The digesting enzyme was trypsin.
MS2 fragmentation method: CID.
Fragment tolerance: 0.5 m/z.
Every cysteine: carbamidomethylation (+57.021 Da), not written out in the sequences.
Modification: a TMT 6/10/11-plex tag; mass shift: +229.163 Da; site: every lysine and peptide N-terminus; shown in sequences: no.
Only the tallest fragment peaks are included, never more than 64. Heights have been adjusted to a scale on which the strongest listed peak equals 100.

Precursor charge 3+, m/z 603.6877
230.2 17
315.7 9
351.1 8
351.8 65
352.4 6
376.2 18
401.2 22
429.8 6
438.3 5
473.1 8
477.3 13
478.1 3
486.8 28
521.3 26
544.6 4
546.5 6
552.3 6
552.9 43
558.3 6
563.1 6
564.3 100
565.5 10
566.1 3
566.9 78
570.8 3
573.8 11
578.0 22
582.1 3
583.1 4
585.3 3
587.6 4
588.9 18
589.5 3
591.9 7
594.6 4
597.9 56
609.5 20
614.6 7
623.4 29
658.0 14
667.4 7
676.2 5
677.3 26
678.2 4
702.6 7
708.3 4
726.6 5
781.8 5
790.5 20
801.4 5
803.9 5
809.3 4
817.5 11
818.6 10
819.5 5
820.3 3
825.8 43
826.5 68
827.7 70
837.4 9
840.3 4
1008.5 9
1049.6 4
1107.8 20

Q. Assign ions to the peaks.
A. 564.3 is y3, 566.9 is b6(2+), 351.8 is b2(2+), 597.9 is precursor-18(3+), 623.4 is b7(2+), 486.8 is b5(2+), 677.3 is y4, 401.2 is b3(2+), 376.2 is y1, 658.0 is b8-18(2+), 477.3 is y2, 565.5 is y3+i, 1008.5 is y7, 837.4 is y5, 429.8 is b4(2+), 801.4 is b3, 678.2 is y4+i, 478.1 is y2+i

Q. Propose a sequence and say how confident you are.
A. KDVGNCISTK
Match probability: 0.99

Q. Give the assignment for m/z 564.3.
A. m/z 564.3 is identified as y3, representing the last 3 residues (STK), charge 1+.

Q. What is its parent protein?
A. Protein 4.2 (Epb42, P49222, Mus musculus), residues 412 to 421.

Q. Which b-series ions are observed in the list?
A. b2, b3, b4, b5, b6 and b7.

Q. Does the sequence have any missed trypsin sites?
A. 1 found, after K1.